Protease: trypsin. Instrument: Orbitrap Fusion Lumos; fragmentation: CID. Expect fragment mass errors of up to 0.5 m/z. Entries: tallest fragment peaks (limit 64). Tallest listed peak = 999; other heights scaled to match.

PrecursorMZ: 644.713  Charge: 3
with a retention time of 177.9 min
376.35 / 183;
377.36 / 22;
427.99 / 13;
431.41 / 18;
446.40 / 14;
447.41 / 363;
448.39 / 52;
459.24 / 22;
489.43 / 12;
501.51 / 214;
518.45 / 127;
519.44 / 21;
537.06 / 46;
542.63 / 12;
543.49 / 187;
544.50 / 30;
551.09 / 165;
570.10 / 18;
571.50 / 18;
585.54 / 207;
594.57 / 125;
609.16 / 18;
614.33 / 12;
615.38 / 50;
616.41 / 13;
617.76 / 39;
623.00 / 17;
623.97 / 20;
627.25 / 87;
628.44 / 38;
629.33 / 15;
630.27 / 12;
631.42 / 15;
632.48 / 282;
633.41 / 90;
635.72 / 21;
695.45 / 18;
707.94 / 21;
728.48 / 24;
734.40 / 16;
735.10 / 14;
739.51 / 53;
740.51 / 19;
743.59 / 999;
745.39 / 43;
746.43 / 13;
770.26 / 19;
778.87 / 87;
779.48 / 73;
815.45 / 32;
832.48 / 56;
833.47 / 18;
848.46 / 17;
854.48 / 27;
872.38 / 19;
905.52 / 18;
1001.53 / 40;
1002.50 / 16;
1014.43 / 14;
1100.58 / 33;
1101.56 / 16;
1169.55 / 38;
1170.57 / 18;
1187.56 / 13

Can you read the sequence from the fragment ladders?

The precursor's neutral mass is 1931.117 Da, given m/z 644.713 and charge 3+.

y series, read from the C-terminus, beginning at water plus a proton (19.018):
y1 376.35: +357.33 = K(+229.16)
y2 447.41: +71.06 = A
y3 518.45: +71.04 = A
y4 632.48: +114.03 = N
y5 745.39: +112.91 = L/I
y6 832.48: +87.09 = S
From the final y ion to the whole peptide (MH+): 1099.64 = a stretch of undetermined residues

The b series goes from the N-terminus, and its starting value is a proton (1.007):
b ion 543.49: +542.48 = a stretch of undetermined residues
b ion 739.51: +196.02 = a gap that fits P + V (order open)
b ion 854.48: +114.97 = D
b ion 1001.53: +147.05 = tentatively F, or M(+15.99)
b ion 1100.58: +99.05 = V

So far the sequence reads [542.48 Da][196.02 Da]D[147.05 Da]VSLNAAK[+229.1629], with masses in place of the unread parts. Leu and Ile weigh the same, so both are written L.

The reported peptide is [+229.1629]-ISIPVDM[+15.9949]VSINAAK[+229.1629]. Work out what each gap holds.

542.48 = [+229.1629]-ISI (calculated 542.363)
196.02 = PV (calculated 196.121)
147.05 = M[+15.9949] (calculated 147.035)
Peptide mass: 1931.117 Da (calculated).

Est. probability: 99%
Annotated peaks:
| m/z | ion |
|---|---|
| 376.35 | y1 |
| 377.36 | y1 13C |
| 447.41 | y2 |
| 448.39 | y2 13C |
| 501.51 | b7^2+ |
| 518.45 | y3 |
| 519.44 | y3 13C |
| 543.49 | b3 |
| 544.50 | b3 13C |
| 551.09 | b8^2+ |
| 585.54 | b9-H2O^2+ |
| 594.57 | b9^2+ |
| 615.38 | y4-NH3 |
| 616.41 | y4-NH3 13C |
| 632.48 | y4 |
| 633.41 | y4 13C |
| 707.94 | b11^2+ |
| 728.48 | y5-NH3 |
| 739.51 | b5 |
| 740.51 | b5 13C |
| 743.59 | b12^2+ |
| 745.39 | y5 |
| 746.43 | y5 13C |
| 778.87 | b13^2+ |
| 815.45 | y6-NH3 |
| 832.48 | y6 |
| 833.47 | y6 13C |
| 854.48 | b6 |
| 1001.53 | b7 |
| 1002.50 | b7 13C |
| 1100.58 | b8 |
| 1101.56 | b8 13C |